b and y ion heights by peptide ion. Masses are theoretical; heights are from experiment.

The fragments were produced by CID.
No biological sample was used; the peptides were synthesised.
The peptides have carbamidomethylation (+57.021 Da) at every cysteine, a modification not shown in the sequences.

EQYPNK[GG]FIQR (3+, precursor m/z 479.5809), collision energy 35
175.119 3 y1
208.634 4 y3(2+)
258.108 2 b2
282.169 8 y4(2+)
303.178 32 y2
403.238 54 y5(2+)
416.262 52 y3
421.172 4 b3
437.706 3 b6(2+)
460.259 16 y6(2+)
508.785 100 y7(2+)
511.241 1 b7(2+)
563.330 46 y4
567.783 2 b8(2+)
590.317 37 y8(2+)
632.267 4 b5

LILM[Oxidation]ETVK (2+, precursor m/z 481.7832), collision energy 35
227.175 23 b2
340.259 2 b3
368.699 10 y6(2+)
425.241 2 y7(2+)
476.271 1 y4
623.307 9 y5
736.391 100 y6
816.454 2 b7
849.475 3 y7

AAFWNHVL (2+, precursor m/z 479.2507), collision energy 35
143.081 2 b2
231.170 2 y2
290.150 10 b3
334.679 5 y5(2+)
364.169 1 b6(2+)
368.229 3 y3
408.214 100 y6(2+)
413.703 12 b7(2+)
443.732 4 y7(2+)
590.272 1 b5
668.352 30 y5
727.331 2 b6
815.420 23 y6
826.399 10 b7

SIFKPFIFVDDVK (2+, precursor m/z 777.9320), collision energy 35
246.181 3 y2
348.192 3 b3
361.208 2 y3
476.235 3 y4
540.318 1 b9(2+)
573.340 1 b5
575.304 3 y5
604.340 9 y10(2+)
655.345 1 b11(2+)
677.874 13 y11(2+)
704.879 1 b12(2+)
720.408 2 b6
722.372 7 y6
734.416 3 y12(2+)
833.492 5 b7
835.456 3 y7
980.560 3 b8
982.524 3 y8
1079.577 100 y9
1194.656 4 b10
1207.672 5 y10
1309.683 14 b11
1354.741 4 y11
1408.751 6 b12

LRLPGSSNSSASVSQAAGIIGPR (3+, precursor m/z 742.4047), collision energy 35
270.192 2 b2
272.172 6 y2
312.695 2 b6(2+)
329.193 40 y3
342.214 1 y7(2+)
383.277 3 b3
413.233 1 b8(2+)
442.277 43 y4
480.329 1 b4
485.277 3 y10(2+)
500.265 2 b10(2+)
535.783 4 b11(2+)
537.351 2 b5
555.361 13 y5
578.328 4 y12(2+)
579.299 12 b12(2+)
612.383 58 y6
613.846 21 y13(2+)
624.383 3 b6
628.833 33 b13(2+)
657.362 5 y14(2+)
672.349 27 b14(2+)
683.420 60 y7
711.415 10 b7
736.379 4 b15(2+)
754.457 41 y8
757.900 6 y16(2+)
771.897 67 b16(2+)
801.416 2 y17(2+)
807.416 68 b17(2+)
825.458 2 b8
835.926 20 b18(2+)
844.932 2 y18(2+)
873.442 2 y19(2+)
882.516 16 y9
892.469 68 b19(2+)
912.490 3 b9
921.969 5 y20(2+)
949.010 100 b20(2+)
969.548 43 y10
977.521 23 b21(2+)
978.511 17 y21(2+)
999.522 12 b10
1026.048 3 b22(2+)
1068.616 4 y11
1070.559 6 b11
1155.648 4 y12
1157.591 3 b12
1256.659 4 b13

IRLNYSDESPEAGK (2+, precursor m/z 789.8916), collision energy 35
270.192 4 b2
275.171 25 y3
383.277 2 b3
404.214 3 y4
416.688 3 y8(2+)
460.204 6 y9(2+)
496.246 3 b8(2+)
497.319 6 b4
501.267 45 y5
588.299 41 y6
598.757 2 y11(2+)
652.810 3 b11(2+)
660.383 10 b5
688.328 6 b12(2+)
716.839 4 b13(2+)
717.341 57 y7
733.350 6 y13(2+)
747.415 11 b6
832.368 7 y8
862.442 100 b7
919.400 12 y9
991.484 50 b8
1078.516 76 b9
1082.464 5 y10
1175.569 2 b10
1196.507 5 y11
1304.612 56 b11
1309.591 7 y12
1375.649 31 b12
1432.670 19 b13

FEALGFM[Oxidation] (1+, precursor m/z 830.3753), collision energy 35
277.118 2 b2
313.122 26 y2
348.155 6 b3
370.143 54 y3
461.239 5 b4
483.227 82 y4
518.261 9 b5
554.264 39 y5
665.329 100 b6
683.307 1 y6

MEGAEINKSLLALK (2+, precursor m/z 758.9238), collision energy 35
260.197 12 y2
261.090 13 b2
318.112 9 b3
331.234 20 y3
386.768 2 y7(2+)
389.149 9 b4
437.210 1 b8(2+)
443.790 4 y8(2+)
444.318 18 y4
480.726 2 b9(2+)
500.332 15 y9(2+)
518.192 10 b5
557.402 13 y5
564.853 8 y10(2+)
600.372 6 y11(2+)
629.329 74 b12(2+)
631.276 17 b6
644.434 65 y6
685.871 7 b13(2+)
693.404 100 y13(2+)
745.319 4 b7
772.529 4 y7
873.413 21 b8
886.572 73 y8
960.445 6 b9
999.656 44 y9
1073.530 11 b10
1128.699 57 y10
1186.614 23 b11
1199.736 4 y11
1256.757 33 y12
1257.651 52 b12
1370.735 18 b13
1385.800 2 y13

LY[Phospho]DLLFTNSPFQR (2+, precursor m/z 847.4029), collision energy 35
303.178 3 y2
357.121 14 b2
374.690 1 y6(2+)
425.214 2 y7(2+)
450.246 2 y3
472.148 31 b3
547.299 24 y4
555.291 2 y9(2+)
585.232 36 b4
611.833 5 y10(2+)
634.331 36 y5
669.346 8 y11(2+)
698.316 43 b5
748.374 35 y6
790.861 28 y12(2+)
946.432 9 b7
996.490 100 y8
1060.475 12 b8
1109.574 26 y9
1147.507 14 b9
1222.658 7 y10
1337.685 12 y11
1519.687 11 b12

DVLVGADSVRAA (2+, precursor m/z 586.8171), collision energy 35
215.103 11 b2
317.193 18 y3
328.187 38 b3
416.262 8 y4
423.227 4 y9(2+)
427.255 45 b4
479.769 27 y10(2+)
484.277 9 b5
503.294 11 y5
506.775 31 b10(2+)
529.304 4 y11(2+)
542.293 32 b11(2+)
555.314 16 b6
618.321 17 y6
670.341 6 b7
689.358 12 y7
746.379 100 y8
757.373 10 b8
845.448 33 y9
856.441 11 b9
958.532 6 y10
1012.542 21 b10

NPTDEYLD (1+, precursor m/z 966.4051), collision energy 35
313.151 1 b3
410.192 2 y3
428.178 8 b4
539.235 6 y4
557.220 22 b5
654.262 2 y5
720.284 75 b6
755.309 5 y6
833.368 100 b7
852.362 22 y7

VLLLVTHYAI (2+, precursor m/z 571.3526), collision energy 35
203.139 4 y2
213.160 11 b2
326.244 12 b3
366.202 5 y3
388.755 2 b7(2+)
439.328 9 b4
465.276 7 y8(2+)
470.287 21 b8(2+)
503.261 6 y4
505.805 100 b9(2+)
538.396 12 b5
604.309 16 y5
639.444 3 b6
703.377 20 y6
776.503 14 b7
816.461 14 y7
929.545 18 y8
939.566 20 b8
1010.603 81 b9

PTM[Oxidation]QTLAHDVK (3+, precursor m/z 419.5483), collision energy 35
147.113 3 y1
199.108 1 b2
246.181 40 y2
249.637 2 y4(2+)
285.156 2 y5(2+)
346.143 1 b3
361.208 1 y3
392.222 2 y7(2+)
474.202 6 b4
498.267 7 y4
506.232 100 b9(2+)
529.769 5 y9(2+)
555.766 3 b10(2+)
569.304 13 y5
575.249 5 b5
580.292 8 y10(2+)
688.333 2 b6
759.371 1 b7